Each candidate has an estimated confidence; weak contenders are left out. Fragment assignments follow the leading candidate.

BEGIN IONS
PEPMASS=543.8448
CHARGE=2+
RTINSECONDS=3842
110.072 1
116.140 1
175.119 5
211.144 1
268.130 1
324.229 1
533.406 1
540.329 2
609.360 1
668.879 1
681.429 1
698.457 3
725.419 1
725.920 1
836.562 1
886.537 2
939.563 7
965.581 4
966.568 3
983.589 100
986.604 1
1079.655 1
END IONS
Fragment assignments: 175.119 = y1, 698.457 = y6, 886.537 = y8, 983.589 = y9, 681.429 = y6-NH3, 965.581 = y9-H2O, 966.568 = y9-NH3, 211.144 = internal-PL, 324.229 = internal-PLL, 609.360 = internal-PSTPLL
Interpretation: (me2+4)-APSTPLLTVR (0.40)
Neutral mass: 1085.675 Da

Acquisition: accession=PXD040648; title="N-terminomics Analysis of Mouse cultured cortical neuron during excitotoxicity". Origin (species): Mus musculus. Sample details: strain: C57BL/6; material: primary cortical neurons (embryonic, 7 days in vitro); medium: neurobasal medium with B27; extract: N-terminal peptide enrichment (TAILS); fraction: fraction 2. Proteins were cut into peptides with trypsin. How were the spectra acquired? On LTQ Orbitrap, using HCD.